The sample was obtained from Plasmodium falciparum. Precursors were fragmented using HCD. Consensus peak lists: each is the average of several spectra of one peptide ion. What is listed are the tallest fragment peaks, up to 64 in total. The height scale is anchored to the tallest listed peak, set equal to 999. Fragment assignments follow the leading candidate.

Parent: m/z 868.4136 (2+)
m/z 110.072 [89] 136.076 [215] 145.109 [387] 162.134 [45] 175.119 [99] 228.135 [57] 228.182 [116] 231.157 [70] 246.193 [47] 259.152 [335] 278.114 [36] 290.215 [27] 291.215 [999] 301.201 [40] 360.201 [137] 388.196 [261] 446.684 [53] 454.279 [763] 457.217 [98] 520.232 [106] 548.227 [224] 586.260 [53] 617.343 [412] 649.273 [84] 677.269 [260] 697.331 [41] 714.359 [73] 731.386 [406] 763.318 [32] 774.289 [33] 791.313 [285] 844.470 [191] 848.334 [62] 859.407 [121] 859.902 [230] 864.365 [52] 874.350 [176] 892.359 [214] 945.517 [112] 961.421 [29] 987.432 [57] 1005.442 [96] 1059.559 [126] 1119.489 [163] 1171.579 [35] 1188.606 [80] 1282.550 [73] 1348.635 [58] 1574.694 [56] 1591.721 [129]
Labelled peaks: 291.22 y1+, 454.28 y2+, 617.34 y3+, 731.39 y4+, 844.47 y5+, 945.52 y6+, 1059.56 y7+, 1188.61 y8+, 1348.64 y9+, 259.15 b1+, 388.20 b2+, 548.23 b3+, 677.27 b4+, 791.31 b5+, 892.36 b6+, 1005.44 b7+, 1119.49 b8+, 1282.55 b9+, 714.36 y4-NH3+, 1171.58 y8-NH3+, 774.29 b5-NH3+, 874.35 b6-H2O+, 987.43 b7-H2O+, 231.16 a1+, 360.20 a2+, 520.23 a3+, 649.27 a4+, 763.32 a5+, 864.37 a6+, 859.41 precursor-H2O++, 859.90 precursor-NH3++, 228.14 int LN, 278.11 int NY, 136.08 imm. Y, 145.11 whole tag
Putative peptide: [iTRAQ4plex]-NEC[Carbamidomethyl]ENTLNYYK[iTRAQ4plex]
Estimated probability: 99%
Molecular formula: C69[13C]6H114N18[15N]2O25S
Calculated mass: 1734.8127 Da
Cleavages seen: 10 of 10